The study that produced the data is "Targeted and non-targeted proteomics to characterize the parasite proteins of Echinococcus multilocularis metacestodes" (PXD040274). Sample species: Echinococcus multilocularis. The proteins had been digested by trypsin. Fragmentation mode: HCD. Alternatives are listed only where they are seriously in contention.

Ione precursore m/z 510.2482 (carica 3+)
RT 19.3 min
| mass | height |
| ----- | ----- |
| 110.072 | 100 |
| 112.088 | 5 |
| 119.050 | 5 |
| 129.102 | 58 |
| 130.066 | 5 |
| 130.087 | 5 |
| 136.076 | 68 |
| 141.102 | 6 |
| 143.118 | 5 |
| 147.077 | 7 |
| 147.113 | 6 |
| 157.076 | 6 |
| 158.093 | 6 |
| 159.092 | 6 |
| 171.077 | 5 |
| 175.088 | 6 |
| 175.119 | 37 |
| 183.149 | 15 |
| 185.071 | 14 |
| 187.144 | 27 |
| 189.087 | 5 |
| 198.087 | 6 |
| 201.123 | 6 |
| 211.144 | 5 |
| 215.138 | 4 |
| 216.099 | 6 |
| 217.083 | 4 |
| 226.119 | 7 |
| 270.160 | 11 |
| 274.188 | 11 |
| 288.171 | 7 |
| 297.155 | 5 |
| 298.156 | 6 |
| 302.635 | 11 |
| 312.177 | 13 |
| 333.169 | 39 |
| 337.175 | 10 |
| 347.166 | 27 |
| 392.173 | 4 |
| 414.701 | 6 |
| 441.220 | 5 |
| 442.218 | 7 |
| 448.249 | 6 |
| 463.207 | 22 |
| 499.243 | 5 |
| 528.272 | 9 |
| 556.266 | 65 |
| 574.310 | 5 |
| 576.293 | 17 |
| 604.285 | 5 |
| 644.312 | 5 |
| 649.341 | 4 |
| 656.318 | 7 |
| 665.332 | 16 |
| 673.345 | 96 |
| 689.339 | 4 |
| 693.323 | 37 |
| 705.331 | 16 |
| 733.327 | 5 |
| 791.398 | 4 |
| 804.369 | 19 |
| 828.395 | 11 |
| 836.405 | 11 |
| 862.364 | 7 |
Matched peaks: imm H at 110.07 | y6 at 673.35 | imm Y at 136.08 | b6 at 556.27 | b7 at 693.32 | y1 at 175.12 | b7^2+ at 347.17 | y4 at 463.21 | y5 at 576.29 | a7 at 665.33 | internal-PL-CO at 183.15 | y7 at 836.41 | y6^2+ at 337.18 | a6 at 528.27 | b4 at 442.22 | y6-NH3 at 656.32 | y1-NH3 at 158.09 | internal-PL at 211.14 | b5 at 499.24 | imm R-NH3 at 112.09 | y3 at 392.17
Peptide call: RMPGGGHYPLAC[Carbamidomethyl]GR [high]
Chemical formula: C64H101N23O17S2
Backbone bonds with an ion: 9 of 13
Taxon: Echinococcus multilocularis
Measured neutral mass: 1527.723 Da